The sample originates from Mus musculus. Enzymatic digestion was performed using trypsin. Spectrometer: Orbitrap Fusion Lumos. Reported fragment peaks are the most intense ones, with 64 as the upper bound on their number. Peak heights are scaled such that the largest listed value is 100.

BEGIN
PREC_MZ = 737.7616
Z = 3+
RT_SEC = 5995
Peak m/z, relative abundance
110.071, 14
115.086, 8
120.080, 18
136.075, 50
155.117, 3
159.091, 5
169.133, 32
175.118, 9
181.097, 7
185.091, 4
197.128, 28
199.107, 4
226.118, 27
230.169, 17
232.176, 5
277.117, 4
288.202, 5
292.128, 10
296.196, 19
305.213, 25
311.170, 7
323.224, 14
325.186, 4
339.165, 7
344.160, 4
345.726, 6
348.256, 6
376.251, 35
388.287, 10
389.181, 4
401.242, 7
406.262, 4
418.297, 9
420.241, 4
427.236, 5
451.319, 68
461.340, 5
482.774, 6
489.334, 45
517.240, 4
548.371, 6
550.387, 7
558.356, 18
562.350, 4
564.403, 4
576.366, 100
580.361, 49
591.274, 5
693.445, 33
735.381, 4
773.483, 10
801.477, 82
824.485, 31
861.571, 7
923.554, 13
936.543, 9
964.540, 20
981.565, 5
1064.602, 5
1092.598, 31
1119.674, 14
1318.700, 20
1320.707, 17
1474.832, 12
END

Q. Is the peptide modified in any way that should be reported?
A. Yes, the peptide is modified: a TMTpro tag on the N-terminus and a TMTpro tag on K14.

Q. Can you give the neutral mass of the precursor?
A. Evaluating 3 × (m/z − 1.00728) gives 2210.263 Da.

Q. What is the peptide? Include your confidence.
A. [TMTpro]-AISPQYQPVVMLEK[TMTpro] [99%]

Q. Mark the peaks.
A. 451.319: y1 +K[TMTpro], 580.361: y2 +E, 693.445: y3 +L, 824.485: y4 +M, 923.554: y5 +V, 1119.674: y7 +PV, 376.251: b1 +[TMTpro]-A, 489.334: b2 +I, 576.366: b3 +S, 801.477: b5 +PQ, 964.540: b6 +Y, 1092.598: b7 +Q, 562.350: y2-H2O, 558.356: b3-H2O, 348.256: a1, 461.340: a2, 548.371: a3, 773.483: a5, 936.543: a6, 1064.602: a7, 169.133: internal PV-CO, 185.091: internal SP, 197.128: internal PV, 226.118: internal PQ, 292.128: internal QY, 296.196: internal PVV, 325.186: internal QPV, 389.181: internal PQY, 427.236: internal PVVM, 517.240: internal PQYQ, 136.075: Y immonium, 305.213: tag ion

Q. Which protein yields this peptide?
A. Cell surface hyaluronidase (Cemip2, Q5FWI3), residues 1029 to 1042.